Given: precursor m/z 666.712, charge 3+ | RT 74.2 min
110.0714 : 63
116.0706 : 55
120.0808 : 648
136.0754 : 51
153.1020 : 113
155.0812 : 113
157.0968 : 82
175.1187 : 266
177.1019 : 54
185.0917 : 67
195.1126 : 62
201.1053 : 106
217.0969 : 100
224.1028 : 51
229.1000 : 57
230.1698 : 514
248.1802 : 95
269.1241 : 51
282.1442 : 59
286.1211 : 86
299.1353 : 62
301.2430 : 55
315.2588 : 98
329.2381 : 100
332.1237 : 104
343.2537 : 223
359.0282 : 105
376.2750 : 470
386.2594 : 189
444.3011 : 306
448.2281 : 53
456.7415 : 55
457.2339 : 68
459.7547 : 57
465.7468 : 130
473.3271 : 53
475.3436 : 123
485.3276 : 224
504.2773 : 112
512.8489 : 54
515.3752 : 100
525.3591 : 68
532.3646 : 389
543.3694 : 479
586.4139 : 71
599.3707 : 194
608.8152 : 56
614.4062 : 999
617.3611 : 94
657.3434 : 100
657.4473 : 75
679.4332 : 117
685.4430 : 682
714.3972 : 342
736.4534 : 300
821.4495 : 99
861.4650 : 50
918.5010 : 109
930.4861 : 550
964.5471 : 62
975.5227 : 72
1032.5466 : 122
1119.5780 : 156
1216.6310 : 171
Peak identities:
  120.0808 F immonium
  155.0812 int(GP)
  157.0968 int(PS-CO)
  175.1187 y1
  185.0917 int(PS)
  195.1126 int(PP)
  230.1698 tag ion
  269.1241 int(GGPG)
  282.1442 int(PPS)
  299.1353 int(PSGG)
  315.2588 a1
  343.2537 b1
  444.3011 b2
  459.7547 y8++
  504.2773 y4
  515.3752 a3
  525.3591 b3-H2O
  543.3694 b3
  586.4139 a4
  608.8152 y12++
  614.4062 b4
  617.3611 y5
  657.3434 y13++
  657.4473 a5
  685.4430 b5
  821.4495 y7
  918.5010 y8
  975.5227 y9
  1032.5466 y10
  1119.5780 y11
  1216.6310 y12
Call: [TMT6plex]-LTVAAPPSGGPGFLSIER (prob. 99%)
PTMs: a TMT 6/10/11-plex tag on the N-terminus
Formula: C88[13C]4H149N22[15N]O26
Monoisotopic mass: 1997.1149 Da
Explained intensity: 57%
Cleavages seen: 14 of 17
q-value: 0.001
Observed mass: 1997.114 Da
Stretches of unproven order: G12-F13, S15-E17

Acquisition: The biological source of the sample is Homo sapiens. Experimental condition: run type: fraction series; material: corneal stroma tissue (surgical lenticule); clinical group: myopia; tmt channels: low myopia (3 pools) and high myopia (3 pools); fraction: fraction 14. The protein sample was treated with trypsin for digestion. Instrument used: Q Exactive. Fragmentation used: HCD.